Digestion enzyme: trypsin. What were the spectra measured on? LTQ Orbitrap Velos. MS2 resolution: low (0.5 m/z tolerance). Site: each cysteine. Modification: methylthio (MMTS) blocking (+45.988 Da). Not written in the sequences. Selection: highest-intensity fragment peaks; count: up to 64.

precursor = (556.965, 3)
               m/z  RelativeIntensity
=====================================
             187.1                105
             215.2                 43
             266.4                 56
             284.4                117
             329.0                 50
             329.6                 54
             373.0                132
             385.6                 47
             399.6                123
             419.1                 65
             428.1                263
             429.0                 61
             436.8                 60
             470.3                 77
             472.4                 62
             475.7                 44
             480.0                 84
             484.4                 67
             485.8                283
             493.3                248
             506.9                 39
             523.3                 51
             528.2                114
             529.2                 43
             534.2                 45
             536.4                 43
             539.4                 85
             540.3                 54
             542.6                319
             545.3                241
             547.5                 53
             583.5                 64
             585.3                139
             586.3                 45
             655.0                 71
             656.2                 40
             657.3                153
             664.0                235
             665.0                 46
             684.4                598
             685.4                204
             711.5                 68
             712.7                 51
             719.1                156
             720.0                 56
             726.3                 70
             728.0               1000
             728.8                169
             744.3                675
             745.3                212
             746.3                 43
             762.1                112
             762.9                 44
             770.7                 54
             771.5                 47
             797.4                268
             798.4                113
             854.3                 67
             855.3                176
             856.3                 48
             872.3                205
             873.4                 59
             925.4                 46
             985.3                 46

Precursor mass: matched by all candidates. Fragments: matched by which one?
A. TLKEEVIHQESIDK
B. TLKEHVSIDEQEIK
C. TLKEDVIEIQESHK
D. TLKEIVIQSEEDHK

D, namely TLKEIVIQSEEDHK. Ion types: b and y; matched: 10 for A, 5 for B, 7 for C and 22 for D.

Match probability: 99%
Fragment matches: y4 at 528.2 | y5 at 657.3 | y6 at 744.3 | y7 at 872.3 | y7^2 at 436.8 | y8^2 at 493.3 | y9^2 at 542.6 | y11^2 at 664.0 | y12^2 at 728.0 | y12^3 at 485.8 | b2 at 215.2 | b4 at 472.4 | b5 at 585.3 | b6 at 684.4 | b7 at 797.4 | b9^2 at 506.9 | b13^2 at 762.1 | y6-18 at 726.3 | y7-17 at 855.3 | y12-18^2 at 719.1 | a2 at 187.1 | y7-17^2 or y7-18^2 at 428.1 | y4 isotope at 529.2 | b5 isotope at 586.3 | b6 isotope at 685.4 | y6 isotope at 745.3 | b7 isotope at 798.4 | y7-17 isotope at 856.3 | y7 isotope at 873.4